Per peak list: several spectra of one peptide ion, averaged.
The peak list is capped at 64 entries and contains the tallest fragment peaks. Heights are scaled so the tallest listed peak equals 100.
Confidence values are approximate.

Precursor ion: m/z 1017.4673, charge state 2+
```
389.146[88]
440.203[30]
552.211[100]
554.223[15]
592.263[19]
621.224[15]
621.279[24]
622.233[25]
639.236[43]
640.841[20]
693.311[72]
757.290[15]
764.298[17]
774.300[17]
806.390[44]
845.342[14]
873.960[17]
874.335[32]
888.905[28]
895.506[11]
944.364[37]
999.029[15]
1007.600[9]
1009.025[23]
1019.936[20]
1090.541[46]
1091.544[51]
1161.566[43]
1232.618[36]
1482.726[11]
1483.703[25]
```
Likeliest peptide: C[+57.0215]VEYSYAAGQVITGSWDK
Probability correct: 0.99
Runners-up: none close
PTMs: carbamidomethylation on C1
Residues whose order the peaks leave open: C1-E3, G9-V11, G14-K18
Explained peaks:
```
389.146[88] = b3
440.203[30] = n/a
552.211[100] = b4
554.223[15] = n/a
592.263[19] = y5
621.224[15] = b5-H2O
621.279[24] = n/a
622.233[25] = n/a
639.236[43] = b5
640.841[20] = n/a
693.311[72] = y6
757.290[15] = n/a
764.298[17] = n/a
774.300[17] = n/a
806.390[44] = y7
845.342[14] = n/a
873.960[17] = n/a
874.335[32] = n/a
888.905[28] = n/a
895.506[11] = n/a
944.364[37] = b8
999.029[15] = n/a
1007.600[9] = n/a
1009.025[23] = n/a
1019.936[20] = n/a
1090.541[46] = y10
1091.544[51] = y10 iso1
1161.566[43] = y11
1232.618[36] = y12
1482.726[11] = y14
1483.703[25] = n/a
```

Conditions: The sample analysed here came from Zea mays. Dissociation method: CID.